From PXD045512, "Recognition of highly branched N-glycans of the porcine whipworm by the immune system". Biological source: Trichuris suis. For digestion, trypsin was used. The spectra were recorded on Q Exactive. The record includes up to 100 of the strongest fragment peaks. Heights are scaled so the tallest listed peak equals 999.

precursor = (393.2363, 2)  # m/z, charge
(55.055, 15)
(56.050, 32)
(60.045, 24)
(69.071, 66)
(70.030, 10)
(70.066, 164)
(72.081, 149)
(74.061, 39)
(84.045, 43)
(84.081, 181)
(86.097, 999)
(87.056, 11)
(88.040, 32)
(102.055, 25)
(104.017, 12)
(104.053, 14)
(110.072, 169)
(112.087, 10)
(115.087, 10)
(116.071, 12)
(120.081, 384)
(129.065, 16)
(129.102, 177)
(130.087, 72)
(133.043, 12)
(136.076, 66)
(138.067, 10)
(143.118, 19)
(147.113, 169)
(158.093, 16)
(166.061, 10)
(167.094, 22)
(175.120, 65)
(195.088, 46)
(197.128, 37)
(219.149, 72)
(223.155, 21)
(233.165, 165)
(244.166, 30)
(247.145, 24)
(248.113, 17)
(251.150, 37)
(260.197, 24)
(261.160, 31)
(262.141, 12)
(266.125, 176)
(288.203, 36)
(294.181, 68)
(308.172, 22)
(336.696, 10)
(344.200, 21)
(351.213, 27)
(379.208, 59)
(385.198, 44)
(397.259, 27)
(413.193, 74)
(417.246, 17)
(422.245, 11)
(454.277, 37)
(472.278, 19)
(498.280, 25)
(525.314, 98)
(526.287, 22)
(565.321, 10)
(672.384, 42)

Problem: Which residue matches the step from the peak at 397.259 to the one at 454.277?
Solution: Difference 57.018, in line with glycine (G) (residue mass 57.021).

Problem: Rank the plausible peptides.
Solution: IFAGHIK - almost certain, 99%

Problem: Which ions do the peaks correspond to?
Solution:
- Imm-K-NH3, 84.08
- Imm-L/I, 86.10
- Imm-H, 110.07
- Imm-F, 120.08
- internal AG, 129.07
- y1-H2O, 129.10
- y1-NH3, 130.09
- y1, 147.11
- internal GH-CO, 167.09
- internal GH, 195.09
- internal HI-CO, 223.16
- a2, 233.17
- internal HI, 251.15
- y2, 260.20
- b2, 261.16
- internal AGH, 266.13
- internal GHI, 308.17
- y6^2, 336.70
- internal AGHI, 379.21
- y3, 397.26
- internal FAGH, 413.19
- y4, 454.28
- y5, 525.31
- y6, 672.38